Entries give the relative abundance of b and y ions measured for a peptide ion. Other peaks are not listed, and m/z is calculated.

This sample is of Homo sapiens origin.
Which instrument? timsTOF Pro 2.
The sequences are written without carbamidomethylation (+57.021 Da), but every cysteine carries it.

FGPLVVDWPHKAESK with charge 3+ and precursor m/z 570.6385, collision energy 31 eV
302.150 : 841 b3
350.193 : 907 y6^2
398.719 : 794 y7^2
491.759 : 794 y8^2
638.846 : 878 b11^2
648.341 : 691 y11^2
674.364 : 486 b12^2
704.883 : 841 y12^2
753.409 : 654 y13^2
782.401 : 1000 b14^2
796.431 : 589 y7
982.510 : 495 y8
1097.537 : 187 y9
1196.606 : 215 y10

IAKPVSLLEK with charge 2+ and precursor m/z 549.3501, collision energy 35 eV
389.239 : 271 y3
502.324 : 168 y4
589.356 : 307 y5
596.377 : 154 b6
688.424 : 71 y6
709.461 : 314 b7
785.477 : 1000 y7
822.545 : 218 b8
913.572 : 189 y8
984.609 : 68 y9

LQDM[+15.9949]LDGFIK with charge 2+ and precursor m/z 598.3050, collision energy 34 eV
407.265 : 883 y3
464.287 : 688 y4
692.398 : 299 y6
839.433 : 727 y7
954.460 : 1000 y8

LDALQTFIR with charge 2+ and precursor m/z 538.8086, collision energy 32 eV
229.118 : 332 b2
300.155 : 315 b3
413.239 : 174 b4
435.271 : 133 y3
536.319 : 511 y4
541.298 : 51 b5
664.378 : 1000 y5
777.462 : 489 y6
848.499 : 443 y7
963.526 : 153 y8

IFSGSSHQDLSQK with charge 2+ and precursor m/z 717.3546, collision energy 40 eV
261.160 : 559 b2
275.171 : 271 y2
348.192 : 382 b3
362.203 : 482 y3
405.213 : 500 b4
475.287 : 335 y4
579.277 : 800 b6
590.314 : 394 y5
716.336 : 188 b7
718.373 : 335 y6
844.395 : 388 b8
855.432 : 1000 y7
942.464 : 335 y8
959.422 : 271 b9
1029.496 : 271 y9
1072.506 : 282 b10
1086.517 : 400 y10
1159.538 : 577 b11
1173.549 : 512 y11
1287.596 : 212 b12
1320.618 : 441 y12

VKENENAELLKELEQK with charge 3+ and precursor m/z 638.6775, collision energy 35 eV
357.213 : 1000 b3
457.714 : 796 b8^2
500.806 : 918 y8^2
600.299 : 469 b5
646.341 : 847 y5
657.867 : 918 y11^2
699.367 : 775 b12^2
722.388 : 857 y12^2
755.909 : 745 b13^2
774.436 : 418 y6
785.379 : 275 b7
843.931 : 990 y14^2
887.520 : 275 y7
914.421 : 796 b8
1000.604 : 888 y8
1027.505 : 582 b9
1129.646 : 326 y9

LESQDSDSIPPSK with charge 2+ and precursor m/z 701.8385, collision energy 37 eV
243.134 : 204 b2
330.166 : 318 b3
331.198 : 172 y3
428.250 : 1000 y4
458.225 : 208 b4
541.334 : 201 y5
573.251 : 328 b5
628.366 : 40 y6
660.284 : 245 b6
743.393 : 296 y7
775.310 : 80 b7
830.425 : 175 y8
862.342 : 321 b8
945.452 : 438 y9
975.427 : 73 b9
1073.511 : 106 y10
1160.543 : 314 y11
1289.586 : 212 y12

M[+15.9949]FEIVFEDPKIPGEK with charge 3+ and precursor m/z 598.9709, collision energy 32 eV
295.111 : 773 b2
384.734 : 791 y7^2
629.838 : 873 y11^2
671.409 : 409 y6
686.380 : 545 y12^2
750.901 : 700 y13^2
768.461 : 436 y7
824.435 : 1000 y14^2
883.488 : 854 y8
1012.531 : 209 y9
1159.599 : 173 y10

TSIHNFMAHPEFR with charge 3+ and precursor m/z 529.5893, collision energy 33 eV
274.645 : 560 y4^2
322.187 : 319 y2
343.174 : 607 y5^2
439.230 : 314 b4
444.213 : 456 y7^2
451.230 : 764 y3
517.747 : 539 y8^2
548.283 : 1000 y4
553.273 : 351 b5
574.769 : 445 y9^2
643.298 : 529 y10^2
685.342 : 314 y5
699.840 : 278 y11^2
700.341 : 340 b6
743.356 : 314 y12^2
756.379 : 126 y6
831.382 : 471 b7
887.419 : 173 y7
902.419 : 94 b8
1034.488 : 147 y8
1148.531 : 345 y9

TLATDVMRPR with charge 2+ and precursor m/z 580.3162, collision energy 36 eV
215.139 : 482 b2
272.172 : 750 y2
286.176 : 911 b3
502.251 : 1000 b5
559.313 : 866 y4
658.382 : 723 y5
773.409 : 786 y6
874.456 : 875 y7
888.461 : 509 b8
945.493 : 500 y8
985.514 : 536 b9

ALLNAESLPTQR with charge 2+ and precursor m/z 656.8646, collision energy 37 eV
483.293 : 573 b5
501.278 : 729 y4
612.335 : 750 b6
614.362 : 750 y5
699.367 : 531 b7
701.394 : 469 y6
812.451 : 833 b8
830.437 : 719 y7
901.474 : 94 y8
1015.517 : 1000 y9
1128.601 : 458 y10
1241.685 : 229 y11

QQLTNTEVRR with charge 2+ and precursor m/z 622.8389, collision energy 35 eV
257.124 : 1000 b2
774.422 : 521 y6
815.389 : 712 b7
875.469 : 918 y7
988.553 : 808 y8
1070.559 : 863 b9
1116.612 : 493 y9